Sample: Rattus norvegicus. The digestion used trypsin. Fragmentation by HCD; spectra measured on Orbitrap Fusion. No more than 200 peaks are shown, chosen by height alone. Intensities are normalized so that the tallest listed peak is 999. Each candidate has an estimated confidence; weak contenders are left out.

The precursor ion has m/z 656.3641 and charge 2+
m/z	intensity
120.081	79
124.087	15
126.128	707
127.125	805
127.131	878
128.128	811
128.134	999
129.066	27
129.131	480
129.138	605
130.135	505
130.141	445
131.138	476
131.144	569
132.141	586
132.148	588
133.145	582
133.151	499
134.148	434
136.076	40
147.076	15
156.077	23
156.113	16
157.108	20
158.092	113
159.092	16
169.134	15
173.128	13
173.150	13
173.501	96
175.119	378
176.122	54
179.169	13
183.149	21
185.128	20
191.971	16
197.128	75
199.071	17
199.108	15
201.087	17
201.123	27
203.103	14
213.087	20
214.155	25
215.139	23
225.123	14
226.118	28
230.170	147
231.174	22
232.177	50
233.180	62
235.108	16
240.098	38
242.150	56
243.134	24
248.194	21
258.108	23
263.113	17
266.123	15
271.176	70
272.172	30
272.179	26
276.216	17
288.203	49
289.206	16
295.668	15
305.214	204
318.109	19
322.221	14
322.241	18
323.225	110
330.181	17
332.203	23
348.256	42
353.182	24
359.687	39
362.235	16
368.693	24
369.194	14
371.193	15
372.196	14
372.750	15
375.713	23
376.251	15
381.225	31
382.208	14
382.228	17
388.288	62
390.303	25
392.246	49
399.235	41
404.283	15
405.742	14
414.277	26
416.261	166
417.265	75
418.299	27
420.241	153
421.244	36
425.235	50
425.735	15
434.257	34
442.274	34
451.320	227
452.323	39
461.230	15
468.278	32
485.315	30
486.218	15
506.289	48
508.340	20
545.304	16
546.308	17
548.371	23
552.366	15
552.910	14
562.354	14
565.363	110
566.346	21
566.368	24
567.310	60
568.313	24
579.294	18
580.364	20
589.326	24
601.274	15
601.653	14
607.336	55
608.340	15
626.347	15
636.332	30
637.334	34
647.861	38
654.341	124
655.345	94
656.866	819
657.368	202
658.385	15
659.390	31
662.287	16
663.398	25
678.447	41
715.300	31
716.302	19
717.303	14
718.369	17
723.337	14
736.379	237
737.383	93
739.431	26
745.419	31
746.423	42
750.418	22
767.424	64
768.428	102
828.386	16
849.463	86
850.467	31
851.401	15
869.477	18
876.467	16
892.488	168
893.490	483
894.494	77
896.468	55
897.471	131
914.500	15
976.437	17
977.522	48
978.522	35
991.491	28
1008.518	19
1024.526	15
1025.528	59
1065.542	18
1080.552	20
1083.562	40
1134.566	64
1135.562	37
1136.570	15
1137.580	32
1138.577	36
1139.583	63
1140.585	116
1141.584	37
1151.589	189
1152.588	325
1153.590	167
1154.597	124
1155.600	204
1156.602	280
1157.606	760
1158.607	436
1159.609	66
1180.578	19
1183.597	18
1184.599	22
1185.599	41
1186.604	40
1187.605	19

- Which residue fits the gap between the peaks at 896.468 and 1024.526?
  The distance between the peaks is 128.058, which fits the residue mass of glutamine (Q), 128.059.

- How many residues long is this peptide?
  Peptide length = 8 residues.

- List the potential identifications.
  [+304.2071]-DFSLEQLR [almost certain]

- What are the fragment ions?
  immonium F 120.081, reporter 126.128, reporter 127.125, reporter 127.131, reporter 128.128, reporter 128.134, reporter 129.131, reporter 129.138, reporter 130.135, reporter 130.141, reporter 131.138, reporter 131.144, reporter 132.141, reporter 132.148, reporter 133.145, reporter 133.151, reporter 134.148, y1-H2O 157.108, y1-NH3 158.092, y1 175.119, y1 M+1 176.122, y2-NH3 271.176, y2-NH3 M+1 272.179, y2 288.203, y2 M+1 289.206, intact tag 305.214, internal LEQ-H2O 353.182, internal LEQ 371.193, a1 392.246, y3-NH3 399.235, y3 416.261, y3 M+1 417.265, b1 420.241, b1 M+1 421.244, y4 545.304, b2 567.310, b2 M+1 568.313, a3 626.347, b3-H2O 636.332, b3 654.341, b3 M+1 655.345, y5 658.385, a4 739.431, y6 745.419, b4 767.424, y7 892.488, b5 896.468, b6 1024.526

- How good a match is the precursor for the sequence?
  By calculation the m/z is 656.3650, which means an error of -1.4 ppm.

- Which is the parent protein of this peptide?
  Membrane-associated progesterone receptor component 2 (Pgrmc2, Q5XIU9), residues 96 to 103.

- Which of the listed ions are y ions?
  y1, y2, y3, y4, y5, y6 and y7.